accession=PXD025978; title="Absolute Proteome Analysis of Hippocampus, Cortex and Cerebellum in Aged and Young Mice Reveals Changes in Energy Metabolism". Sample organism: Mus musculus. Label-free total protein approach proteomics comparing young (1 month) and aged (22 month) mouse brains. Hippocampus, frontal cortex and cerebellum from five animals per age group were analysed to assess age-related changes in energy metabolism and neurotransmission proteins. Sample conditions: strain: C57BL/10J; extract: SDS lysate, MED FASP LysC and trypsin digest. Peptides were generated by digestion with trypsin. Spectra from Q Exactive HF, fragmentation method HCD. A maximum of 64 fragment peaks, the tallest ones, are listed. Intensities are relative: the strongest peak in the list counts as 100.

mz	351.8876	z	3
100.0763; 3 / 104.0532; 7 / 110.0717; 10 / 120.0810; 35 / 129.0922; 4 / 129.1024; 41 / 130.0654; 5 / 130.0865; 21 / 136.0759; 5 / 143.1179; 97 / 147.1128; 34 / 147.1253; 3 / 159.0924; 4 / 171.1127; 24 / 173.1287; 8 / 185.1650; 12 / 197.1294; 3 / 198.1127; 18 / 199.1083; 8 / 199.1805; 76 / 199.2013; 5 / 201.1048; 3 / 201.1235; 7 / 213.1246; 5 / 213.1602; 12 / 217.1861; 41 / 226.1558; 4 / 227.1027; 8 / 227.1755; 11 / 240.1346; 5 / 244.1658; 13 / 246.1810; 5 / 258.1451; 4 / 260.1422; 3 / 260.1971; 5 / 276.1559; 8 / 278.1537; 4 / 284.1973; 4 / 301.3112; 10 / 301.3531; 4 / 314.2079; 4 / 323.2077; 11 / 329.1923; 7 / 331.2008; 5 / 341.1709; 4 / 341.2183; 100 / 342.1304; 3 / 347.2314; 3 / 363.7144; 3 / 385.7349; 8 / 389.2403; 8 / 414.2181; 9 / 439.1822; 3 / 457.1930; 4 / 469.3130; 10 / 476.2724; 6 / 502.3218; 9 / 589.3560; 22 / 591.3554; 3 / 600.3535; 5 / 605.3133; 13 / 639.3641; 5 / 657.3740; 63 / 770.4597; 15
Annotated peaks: [(147.1128, "y1"), (244.1658, "y2"), (341.2183, "y3"), (469.3130, "y4"), (600.3535, "y5"), (657.3740, "y6"), (329.1923, "y6++"), (770.4597, "y7"), (385.7349, "y7++"), (171.1127, "b2"), (284.1973, "b3"), (129.1024, "y1-H2O"), (130.0865, "y1-NH3"), (226.1558, "y2-H2O"), (323.2077, "y3-H2O"), (143.1179, "a2"), (185.1650, "internal-VL-CO"), (199.1805, "internal-LI-CO"), (213.1602, "internal-VL"), (227.1755, "internal-LI"), (260.1422, "internal-MK"), (414.2181, "internal-GMKP"), (104.0532, "M immonium")]
Top candidate: AVLIGMKPPK
Probability correct: 0.99
Also possible: nothing close
Modifications: none | Chemical formula: C49H88N12O11S | Precursor error: -0.6 ppm | Bonds covered: 8 of 9 | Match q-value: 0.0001 | Residues the ladder does not order: A1-V2